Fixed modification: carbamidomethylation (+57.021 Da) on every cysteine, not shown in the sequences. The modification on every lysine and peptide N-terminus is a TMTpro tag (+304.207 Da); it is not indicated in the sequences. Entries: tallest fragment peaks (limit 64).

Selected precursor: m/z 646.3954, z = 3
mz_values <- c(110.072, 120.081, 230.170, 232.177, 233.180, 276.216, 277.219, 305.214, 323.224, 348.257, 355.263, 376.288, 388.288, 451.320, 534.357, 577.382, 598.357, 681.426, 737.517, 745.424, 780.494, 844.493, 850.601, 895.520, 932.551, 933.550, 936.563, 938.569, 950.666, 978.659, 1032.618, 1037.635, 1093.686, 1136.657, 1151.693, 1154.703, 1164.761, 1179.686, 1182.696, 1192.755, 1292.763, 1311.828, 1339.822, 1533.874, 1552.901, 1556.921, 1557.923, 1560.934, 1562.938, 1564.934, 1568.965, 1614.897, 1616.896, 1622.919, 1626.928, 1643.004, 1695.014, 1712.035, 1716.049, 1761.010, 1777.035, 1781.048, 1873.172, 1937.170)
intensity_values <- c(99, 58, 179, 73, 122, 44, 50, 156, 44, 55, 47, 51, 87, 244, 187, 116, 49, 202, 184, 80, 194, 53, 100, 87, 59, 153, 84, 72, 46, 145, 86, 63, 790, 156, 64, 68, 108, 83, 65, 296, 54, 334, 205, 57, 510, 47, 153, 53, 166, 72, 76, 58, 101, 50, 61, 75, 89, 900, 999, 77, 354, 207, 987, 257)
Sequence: KLQDVFM[+15.9949]K
Posterior probability: 99%
Error: +0.3 ppm; Matched intensity: 36%; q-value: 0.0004; Protein match: Dystrophin-like (LOC103062955, A0A9F5MVI1); Protein positions: 1328-1335; Organism: Python bivittatus; Neutral mass: 1936.164 Da
What each peak is: 120.08 immonium F, 305.21 intact tag, 451.32 y1, 534.36 y2-CH4SO, 598.36 y2, 681.43 y3-CH4SO, 737.52 b1, 745.42 y3, 780.49 y4-CH4SO, 844.49 y4, 850.60 b2, 895.52 y5-CH4SO, 950.67 a3, 978.66 b3, 1093.69 b4, 1136.66 y7-CH4SO, 1164.76 a5, 1192.76 b5, 1311.83 a6, 1339.82 b6, 1937.17 parent

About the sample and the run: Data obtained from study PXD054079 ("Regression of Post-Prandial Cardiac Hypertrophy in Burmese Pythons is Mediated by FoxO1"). The analysed material came from Python bivittatus. The sample: material: heart ventricle tissue; mixed: pooled feeding timepoints (TMT multiplex). The peptides come from proteins digested with trypsin. Acquisition was done on Q Exactive HF-X. The software merged each recognised isotope cluster into one peak at charge 1.